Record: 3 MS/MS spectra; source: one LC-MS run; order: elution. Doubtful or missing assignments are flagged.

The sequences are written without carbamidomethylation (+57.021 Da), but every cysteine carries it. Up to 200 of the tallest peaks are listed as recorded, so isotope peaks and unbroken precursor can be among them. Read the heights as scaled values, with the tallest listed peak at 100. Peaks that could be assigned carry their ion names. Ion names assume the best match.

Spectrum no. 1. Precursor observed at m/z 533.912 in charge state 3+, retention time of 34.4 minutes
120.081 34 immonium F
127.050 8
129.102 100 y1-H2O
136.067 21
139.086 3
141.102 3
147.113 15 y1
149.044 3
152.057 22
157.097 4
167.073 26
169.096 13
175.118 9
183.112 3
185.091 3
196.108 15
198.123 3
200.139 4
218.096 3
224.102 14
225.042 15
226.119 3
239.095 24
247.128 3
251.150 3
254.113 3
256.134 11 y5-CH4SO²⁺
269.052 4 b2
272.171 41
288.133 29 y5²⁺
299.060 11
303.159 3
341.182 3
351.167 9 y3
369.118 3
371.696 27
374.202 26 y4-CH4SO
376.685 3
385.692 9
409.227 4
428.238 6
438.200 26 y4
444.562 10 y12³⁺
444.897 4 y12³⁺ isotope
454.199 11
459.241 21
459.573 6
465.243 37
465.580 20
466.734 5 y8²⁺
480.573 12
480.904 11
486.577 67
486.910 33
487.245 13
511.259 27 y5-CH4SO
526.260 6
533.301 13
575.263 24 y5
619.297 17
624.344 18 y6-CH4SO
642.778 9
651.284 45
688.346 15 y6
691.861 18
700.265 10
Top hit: TS[Phospho]PSKSPFLHSGM[Oxidation]K
Estimated confidence: moderate, 75%
Other candidates: T[Phospho]SPSKSPFLHSGM[Oxidation]K, very weak, 15%; TSPSKS[Phospho]PFLHSGM[Oxidation]K, very weak, 5%
Too few site-determining ions to place the modification firmly.

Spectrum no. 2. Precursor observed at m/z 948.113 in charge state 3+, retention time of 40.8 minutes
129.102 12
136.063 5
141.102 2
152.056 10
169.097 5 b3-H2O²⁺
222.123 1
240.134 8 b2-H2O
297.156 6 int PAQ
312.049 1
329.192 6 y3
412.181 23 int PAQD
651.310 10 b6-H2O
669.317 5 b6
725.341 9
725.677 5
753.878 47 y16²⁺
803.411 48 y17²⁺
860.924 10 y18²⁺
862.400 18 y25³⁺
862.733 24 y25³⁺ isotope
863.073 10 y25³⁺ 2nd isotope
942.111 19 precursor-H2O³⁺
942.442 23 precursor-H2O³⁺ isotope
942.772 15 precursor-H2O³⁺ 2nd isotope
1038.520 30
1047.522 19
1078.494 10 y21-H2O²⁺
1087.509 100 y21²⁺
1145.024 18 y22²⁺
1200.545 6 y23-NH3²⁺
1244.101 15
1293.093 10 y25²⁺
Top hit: EKPAQDPLY[Phospho]DVPNASGGQAGGPQRPGR
Estimated confidence: strong, 90%

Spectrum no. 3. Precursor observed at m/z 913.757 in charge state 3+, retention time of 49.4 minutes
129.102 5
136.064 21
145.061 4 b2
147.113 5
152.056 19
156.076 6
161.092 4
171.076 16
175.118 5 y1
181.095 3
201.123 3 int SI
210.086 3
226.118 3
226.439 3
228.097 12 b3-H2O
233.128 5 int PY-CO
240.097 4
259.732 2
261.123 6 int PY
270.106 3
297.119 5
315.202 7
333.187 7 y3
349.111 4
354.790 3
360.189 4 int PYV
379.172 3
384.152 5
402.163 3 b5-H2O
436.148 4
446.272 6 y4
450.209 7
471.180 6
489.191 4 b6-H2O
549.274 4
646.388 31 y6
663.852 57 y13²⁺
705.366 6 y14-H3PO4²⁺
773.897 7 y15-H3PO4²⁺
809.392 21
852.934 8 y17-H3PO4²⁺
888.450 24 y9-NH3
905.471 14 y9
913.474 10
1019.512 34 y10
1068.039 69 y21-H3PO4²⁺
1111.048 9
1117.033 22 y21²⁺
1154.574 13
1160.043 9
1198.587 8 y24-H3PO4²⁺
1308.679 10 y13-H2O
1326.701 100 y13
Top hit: GSTSSSPYVAASHT[Phospho]PPINGSDSILGTR
Estimated confidence: moderate, 65%
Other candidates: GSTSSSPYVAAS[Phospho]HTPPINGSDSILGTR, very weak, 30%
Too few site-determining ions to place the modification firmly.

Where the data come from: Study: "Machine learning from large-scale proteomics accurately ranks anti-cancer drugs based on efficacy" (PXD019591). The sample derives from Homo sapiens. The sample: material: cancer cell line. Proteolytic enzyme: trypsin. MS instrument: Q Exactive Plus.